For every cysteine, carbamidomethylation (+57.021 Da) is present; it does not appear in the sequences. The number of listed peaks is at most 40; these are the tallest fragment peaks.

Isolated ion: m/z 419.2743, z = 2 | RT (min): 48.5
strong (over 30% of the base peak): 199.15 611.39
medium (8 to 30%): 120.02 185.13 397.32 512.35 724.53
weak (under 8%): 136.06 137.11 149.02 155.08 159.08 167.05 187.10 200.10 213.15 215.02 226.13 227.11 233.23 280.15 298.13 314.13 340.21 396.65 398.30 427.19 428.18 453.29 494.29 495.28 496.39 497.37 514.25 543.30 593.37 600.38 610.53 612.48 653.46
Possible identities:
1. LIVDVIR[Label:13C(6)15N(4)] - very high
Modified residues: a heavy SILAC label on R7 | Elemental formula: C32[13C]6H70N6[15N]4O10 | Monoisotopic mass: 836.5359 Da | Explained intensity: 77% | Protein match: Ras GTPase-activating-like protein IQGAP1 (IQGAP1, P46940) | Taxon: Homo sapiens
Peak identities:
- 611.39: y5
- 199.15: a2
- 397.32: y3
- 512.35: y4
- 185.13: y1
- 724.53: y6
- 227.11: b2
- 280.15: y2-H2O
- 593.37: y5-H2O
- 653.46: b6
- 398.30: y3 isotope
- 612.48: y5 isotope
- 167.05: y1-H2O
- 494.29: y4-H2O

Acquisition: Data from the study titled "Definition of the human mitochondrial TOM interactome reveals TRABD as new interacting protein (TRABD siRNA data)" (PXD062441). Derived from Homo sapiens. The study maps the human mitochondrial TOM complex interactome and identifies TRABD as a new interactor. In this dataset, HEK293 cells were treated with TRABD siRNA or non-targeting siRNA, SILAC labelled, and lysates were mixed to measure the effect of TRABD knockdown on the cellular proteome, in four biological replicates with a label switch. Experimental condition: strain: HEK293 Flp-In T-REx; material: whole cell lysate; medium: SILAC DMEM high glucose with 10% dialyzed FBS; time: 72 h after siRNA transfection; silac mix: TRABD siRNA versus non-targeting siRNA. Proteins were cut into peptides with trypsin. Fragment spectra were generated by HCD and measured on Orbitrap Ascend. MS2 resolution: low (0.5 m/z tolerance).